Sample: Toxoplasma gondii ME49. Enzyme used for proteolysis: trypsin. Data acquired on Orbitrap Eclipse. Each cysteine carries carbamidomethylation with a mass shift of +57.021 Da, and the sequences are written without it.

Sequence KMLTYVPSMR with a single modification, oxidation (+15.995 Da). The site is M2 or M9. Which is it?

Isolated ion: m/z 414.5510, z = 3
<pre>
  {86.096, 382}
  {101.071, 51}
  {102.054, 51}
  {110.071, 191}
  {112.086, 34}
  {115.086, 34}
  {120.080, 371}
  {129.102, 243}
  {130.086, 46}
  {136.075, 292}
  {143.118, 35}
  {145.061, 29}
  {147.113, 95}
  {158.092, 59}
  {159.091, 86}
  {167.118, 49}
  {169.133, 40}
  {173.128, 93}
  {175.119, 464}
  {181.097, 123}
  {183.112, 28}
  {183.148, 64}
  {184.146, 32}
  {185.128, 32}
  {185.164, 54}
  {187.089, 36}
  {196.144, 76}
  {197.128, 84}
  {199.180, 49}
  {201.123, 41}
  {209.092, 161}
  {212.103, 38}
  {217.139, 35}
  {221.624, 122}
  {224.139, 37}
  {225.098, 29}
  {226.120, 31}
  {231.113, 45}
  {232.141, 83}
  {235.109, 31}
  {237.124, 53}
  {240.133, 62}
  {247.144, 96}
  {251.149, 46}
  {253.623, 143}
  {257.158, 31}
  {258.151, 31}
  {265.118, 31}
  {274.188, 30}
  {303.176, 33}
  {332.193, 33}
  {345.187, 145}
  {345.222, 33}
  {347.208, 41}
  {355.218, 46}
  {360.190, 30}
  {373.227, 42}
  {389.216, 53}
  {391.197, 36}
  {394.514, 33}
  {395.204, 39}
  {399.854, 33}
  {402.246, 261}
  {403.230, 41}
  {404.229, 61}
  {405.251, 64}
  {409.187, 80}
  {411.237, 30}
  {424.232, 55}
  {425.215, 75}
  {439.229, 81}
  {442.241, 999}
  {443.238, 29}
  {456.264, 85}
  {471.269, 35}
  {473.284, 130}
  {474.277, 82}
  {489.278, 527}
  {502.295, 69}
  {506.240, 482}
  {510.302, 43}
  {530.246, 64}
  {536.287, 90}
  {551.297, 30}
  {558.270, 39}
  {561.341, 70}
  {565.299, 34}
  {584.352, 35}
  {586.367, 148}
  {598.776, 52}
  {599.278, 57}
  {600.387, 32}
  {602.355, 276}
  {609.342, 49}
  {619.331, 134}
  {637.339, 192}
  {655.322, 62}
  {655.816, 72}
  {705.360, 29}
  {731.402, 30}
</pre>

M9 carries the modification: KMLTYVPSM[Oxidation]R. Placement on M9 fits y4++ at 253.623, y4 at 506.240 and b5 at 637.339; placement on M2 does not.

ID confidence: confident
Annotated peaks: 86.10: immonium L/I, 112.09: immonium R-NH3, 136.08: immonium Y, 158.09: y1-NH3, 175.12: y1, 221.62: y4-CH4SO++, 253.62: y4++, 345.19: y3-CH4SO, 355.22: b3-H2O, 360.19: internal-YVP, 373.23: b3, 409.19: y3, 442.24: y4-CH4SO, 456.26: b4-H2O, 474.28: b4, 506.24: y4, 609.34: a5, 619.33: b5-H2O, 637.34: b5